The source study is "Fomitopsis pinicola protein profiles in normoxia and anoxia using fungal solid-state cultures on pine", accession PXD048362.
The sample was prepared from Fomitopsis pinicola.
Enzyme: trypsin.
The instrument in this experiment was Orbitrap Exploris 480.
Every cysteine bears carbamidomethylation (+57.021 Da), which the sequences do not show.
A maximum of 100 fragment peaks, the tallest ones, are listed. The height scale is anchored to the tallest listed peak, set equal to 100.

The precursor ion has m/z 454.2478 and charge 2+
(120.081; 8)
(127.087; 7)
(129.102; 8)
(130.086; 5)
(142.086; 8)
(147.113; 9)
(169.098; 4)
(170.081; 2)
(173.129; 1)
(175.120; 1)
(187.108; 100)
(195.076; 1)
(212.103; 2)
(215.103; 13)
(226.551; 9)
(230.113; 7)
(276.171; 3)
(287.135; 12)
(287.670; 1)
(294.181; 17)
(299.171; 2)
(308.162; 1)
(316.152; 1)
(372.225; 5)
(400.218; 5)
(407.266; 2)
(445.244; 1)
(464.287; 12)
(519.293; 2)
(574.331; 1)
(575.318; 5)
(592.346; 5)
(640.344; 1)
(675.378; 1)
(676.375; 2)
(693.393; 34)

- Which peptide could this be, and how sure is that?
  DVTQGIFK, 0.99

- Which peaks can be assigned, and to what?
  - immonium F, 120.081
- y(1)-H2O, 129.102
- y(1)-NH3, 130.086
- y(1), 147.113
- a(2), 187.108
- int(TQ-H2O), 212.103
- b(2), 215.103
- int(TQ), 230.113
- y(2)-H2O, 276.171
- int(TQG), 287.135
- y(2), 294.181
- int(QGI), 299.171
- b(3), 316.152
- int(TQGI), 400.218
- y(3), 407.266
- prec-H2O^2+, 445.244
- y(4), 464.287
- y(5)-NH3, 575.318
- y(5), 592.346
- y(6)-H2O, 675.378
- y(6), 693.393